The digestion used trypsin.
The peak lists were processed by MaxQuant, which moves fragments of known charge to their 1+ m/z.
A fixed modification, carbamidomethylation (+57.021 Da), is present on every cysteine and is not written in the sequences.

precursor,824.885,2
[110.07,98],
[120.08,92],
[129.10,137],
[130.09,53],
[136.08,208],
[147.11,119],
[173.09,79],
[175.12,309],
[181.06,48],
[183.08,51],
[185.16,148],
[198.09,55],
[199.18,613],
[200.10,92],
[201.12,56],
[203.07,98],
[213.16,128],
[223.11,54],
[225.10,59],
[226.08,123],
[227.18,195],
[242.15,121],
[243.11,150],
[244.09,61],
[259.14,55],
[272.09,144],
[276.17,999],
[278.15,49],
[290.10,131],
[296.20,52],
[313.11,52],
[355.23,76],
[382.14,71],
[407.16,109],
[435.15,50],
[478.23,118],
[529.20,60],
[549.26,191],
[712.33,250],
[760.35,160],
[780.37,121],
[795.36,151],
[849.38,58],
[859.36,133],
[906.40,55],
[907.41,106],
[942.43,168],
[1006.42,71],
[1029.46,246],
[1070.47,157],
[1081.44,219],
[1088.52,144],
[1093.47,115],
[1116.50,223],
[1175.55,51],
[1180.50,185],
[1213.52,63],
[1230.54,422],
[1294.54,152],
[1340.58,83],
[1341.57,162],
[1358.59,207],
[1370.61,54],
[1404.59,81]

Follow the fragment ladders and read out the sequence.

Given a precursor m/z of 824.885 and a charge of 2+, the neutral mass equals 1647.755 Da.

From the C-terminus, the y series, with water plus one proton (19.018) as its origin:
y1 175.12: +156.10 = R
y2 276.17: +101.05 = T
y4 478.23: +202.06 = a gap that fits A + M, or D + S (order open)
y5 549.26: +71.03 = A
y6 712.33: +163.07 = Y
y7 859.36: +147.03 = M(+15.99)
y8 1006.42: +147.06 = F
y9 1093.47: +87.05 = S
y10 1180.50: +87.03 = S
y11 1294.54: +114.04 = N
Intact peptide (MH+) less the final y ion: 354.22 = an open gap

Here is the b series, read from the N-terminus and starting from a proton (1.007):
b2 227.18: +226.17 = maybe L/I + L/I
b3 355.23: +128.05 = Q

Sequence with mass gaps: [gap 226.17]QNSSFM[Oxidation]YA[gap 202.06]TR.

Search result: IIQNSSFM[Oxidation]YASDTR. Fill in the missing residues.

Gap 226.17 -> II (226.168)
Gap 202.06 -> SD (202.059)
Peptide mass: 1647.756 Da (calculated).

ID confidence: very strong, 99%
Assigned peaks:
276.17,y2
199.18,a2
1230.54,y11-CH4SO
175.12,y1
712.33,y6
1029.46,y9-CH4SO
1116.50,y10-CH4SO
136.08,imm Y
1358.59,y12-CH4SO
227.18,b2
549.26,y5
1180.50,y10
942.43,y8-CH4SO
1294.54,y11
795.36,y7-CH4SO
243.11,internal-QN
859.36,y7
242.15,internal-IQ
478.23,y4
1093.47,y9
203.07,internal-SD
120.08,imm F
1404.59,y12-H2O
355.23,b3
1006.42,y8
259.14,y2-NH3